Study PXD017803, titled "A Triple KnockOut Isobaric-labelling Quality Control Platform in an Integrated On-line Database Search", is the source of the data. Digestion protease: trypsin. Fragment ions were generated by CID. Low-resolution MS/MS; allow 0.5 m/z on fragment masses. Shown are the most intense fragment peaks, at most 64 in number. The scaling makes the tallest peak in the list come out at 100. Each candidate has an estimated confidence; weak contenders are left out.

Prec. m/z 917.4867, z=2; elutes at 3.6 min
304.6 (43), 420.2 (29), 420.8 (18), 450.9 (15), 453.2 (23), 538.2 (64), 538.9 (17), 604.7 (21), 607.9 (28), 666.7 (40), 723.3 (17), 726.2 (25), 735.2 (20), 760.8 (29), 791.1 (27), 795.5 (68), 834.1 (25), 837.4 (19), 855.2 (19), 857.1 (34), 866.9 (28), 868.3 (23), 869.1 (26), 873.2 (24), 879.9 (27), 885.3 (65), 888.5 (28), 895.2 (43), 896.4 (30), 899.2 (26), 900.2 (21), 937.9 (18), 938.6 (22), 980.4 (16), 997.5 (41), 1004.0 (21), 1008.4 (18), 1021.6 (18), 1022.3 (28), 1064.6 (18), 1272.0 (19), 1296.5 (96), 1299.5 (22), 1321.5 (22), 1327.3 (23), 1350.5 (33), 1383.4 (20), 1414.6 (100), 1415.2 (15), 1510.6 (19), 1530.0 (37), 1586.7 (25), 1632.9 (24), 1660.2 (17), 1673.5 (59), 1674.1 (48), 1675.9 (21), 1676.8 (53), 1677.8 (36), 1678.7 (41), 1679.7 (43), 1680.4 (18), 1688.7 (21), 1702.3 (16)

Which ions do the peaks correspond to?
538.2  y2 +SK[iTRAQ8plex]
795.5  y4 +EQ
997.5  y6 +TT
1414.6  y10
420.2  b1 +[iTRAQ8plex]-D
837.4  b5
938.6  b6 +T
1296.5  b9 +TEQ
1383.4  b10 +S
980.4  y6-NH3
1022.3  b7-NH3

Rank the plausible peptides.
- [iTRAQ8plex]-DSTTQTTEQSK[iTRAQ8plex] (99%)

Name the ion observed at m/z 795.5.
Peak at m/z 795.5, assigned y4: the last 4 residues (EQSK), charge 1+.

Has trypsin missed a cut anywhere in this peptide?
No, none.

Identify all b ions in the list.
b1, b5, b6, b9 and b10.

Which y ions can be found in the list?
y2, y4, y6 and y10.